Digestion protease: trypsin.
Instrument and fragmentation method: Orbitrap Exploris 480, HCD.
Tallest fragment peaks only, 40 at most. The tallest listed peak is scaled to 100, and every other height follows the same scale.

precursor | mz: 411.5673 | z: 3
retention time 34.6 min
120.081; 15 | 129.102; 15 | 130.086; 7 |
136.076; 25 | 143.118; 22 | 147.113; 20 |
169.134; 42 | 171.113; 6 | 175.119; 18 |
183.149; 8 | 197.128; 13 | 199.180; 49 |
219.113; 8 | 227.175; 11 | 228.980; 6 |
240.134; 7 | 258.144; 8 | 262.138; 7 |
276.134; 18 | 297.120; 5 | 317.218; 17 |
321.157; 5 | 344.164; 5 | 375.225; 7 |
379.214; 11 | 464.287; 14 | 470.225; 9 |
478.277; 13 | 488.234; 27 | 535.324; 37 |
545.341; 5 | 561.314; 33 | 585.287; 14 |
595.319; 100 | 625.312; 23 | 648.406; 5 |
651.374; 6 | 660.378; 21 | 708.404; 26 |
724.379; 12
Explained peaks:
- y1, 147.113
- y3, 317.218
- y4, 464.287
- y5, 535.324
- y6, 648.406
- b2, 258.144
- b4, 488.234
- b5, 585.287
- y1-H2O, 129.102
- y1-NH3, 130.086
- b2-H2O, 240.134
- b4-H2O, 470.225
- int(AFG), 276.134
- imm(F), 120.081
Best hit: KETEPIAFGLK (confidence 99%)
Modified residues: none
Chemical formula: C57H93N13O17
Calculated mass: 1231.6812 Da
Bond coverage: 7 of 10
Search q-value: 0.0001
Order not shown by the fragments: K1-E2, T3-E4, G9-L10